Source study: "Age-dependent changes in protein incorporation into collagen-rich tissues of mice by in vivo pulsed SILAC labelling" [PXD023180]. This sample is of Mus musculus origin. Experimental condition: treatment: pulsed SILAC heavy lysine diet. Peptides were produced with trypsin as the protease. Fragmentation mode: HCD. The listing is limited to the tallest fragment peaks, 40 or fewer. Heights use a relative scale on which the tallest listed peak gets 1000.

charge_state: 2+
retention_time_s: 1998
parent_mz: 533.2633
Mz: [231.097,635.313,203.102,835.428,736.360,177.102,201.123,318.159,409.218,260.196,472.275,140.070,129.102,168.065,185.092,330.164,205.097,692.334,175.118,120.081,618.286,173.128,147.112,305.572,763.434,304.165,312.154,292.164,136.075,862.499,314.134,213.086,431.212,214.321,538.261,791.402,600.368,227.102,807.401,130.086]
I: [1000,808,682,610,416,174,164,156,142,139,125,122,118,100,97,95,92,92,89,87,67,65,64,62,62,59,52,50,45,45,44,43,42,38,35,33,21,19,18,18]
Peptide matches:
1. TEVTPESFR (very strong)
Modifications: none | Precursor error: -1.7 ppm | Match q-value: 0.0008 | Measured neutral mass: 1064.512 Da | Termini: one end was not made by the enzyme | Order not fixed by the main ion series: T1-E2, S7-F8
Fragment annotation:
- F immonium, 120.08
- internal VT-CO, 173.13
- y1, 175.12
- internal VT, 201.12
- a2, 203.10
- b2-H2O, 213.09
- internal PE, 227.10
- b2, 231.10
- b3-H2O, 312.15
- internal PES, 314.13
- y5++, 318.16
- b3, 330.16
- y3, 409.22
- b4, 431.21
- y4, 538.26
- y5-NH3, 618.29
- y5, 635.31
- y6, 736.36
- y7, 835.43